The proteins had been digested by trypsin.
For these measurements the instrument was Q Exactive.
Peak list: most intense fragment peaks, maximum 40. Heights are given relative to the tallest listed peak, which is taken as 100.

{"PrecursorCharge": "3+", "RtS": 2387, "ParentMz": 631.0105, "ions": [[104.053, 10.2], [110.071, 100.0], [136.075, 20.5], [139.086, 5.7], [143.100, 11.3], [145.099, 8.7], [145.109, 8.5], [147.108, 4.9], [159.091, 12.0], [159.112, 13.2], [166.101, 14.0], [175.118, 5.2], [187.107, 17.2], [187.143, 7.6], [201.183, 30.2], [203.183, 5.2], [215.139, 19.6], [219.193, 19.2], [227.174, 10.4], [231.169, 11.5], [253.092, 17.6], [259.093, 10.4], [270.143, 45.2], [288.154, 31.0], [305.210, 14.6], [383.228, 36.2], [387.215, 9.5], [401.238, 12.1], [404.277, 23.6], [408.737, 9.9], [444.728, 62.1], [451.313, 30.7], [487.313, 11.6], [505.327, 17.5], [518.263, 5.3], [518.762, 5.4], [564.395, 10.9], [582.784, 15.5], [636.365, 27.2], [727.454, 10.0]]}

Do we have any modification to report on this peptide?
Yes. Present: an iTRAQ 8-plex tag on the N-terminus and an iTRAQ 8-plex tag on K10.

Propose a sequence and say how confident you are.
(itraq8)-VTMHDFEYLK(itraq8) - 99%

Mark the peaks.
104.053	imm. M
110.071	imm. H
136.075	imm. Y
253.092	int HD
305.210	intact tag
387.215	b4++
404.277	b1+
444.728	b5++
451.313	y1+
487.313	b2-H2O+
505.327	b2+
518.263	b6++
518.762	b6++ isotope
564.395	y2+
582.784	b7++
636.365	b3+
727.454	y3+

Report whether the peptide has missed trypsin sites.
Missed sites: 0.

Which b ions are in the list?
b1, b2, b3, b4, b5, b6 and b7.

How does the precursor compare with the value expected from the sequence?
The calculated value is m/z 631.0130, and the resulting error is -3.9 ppm.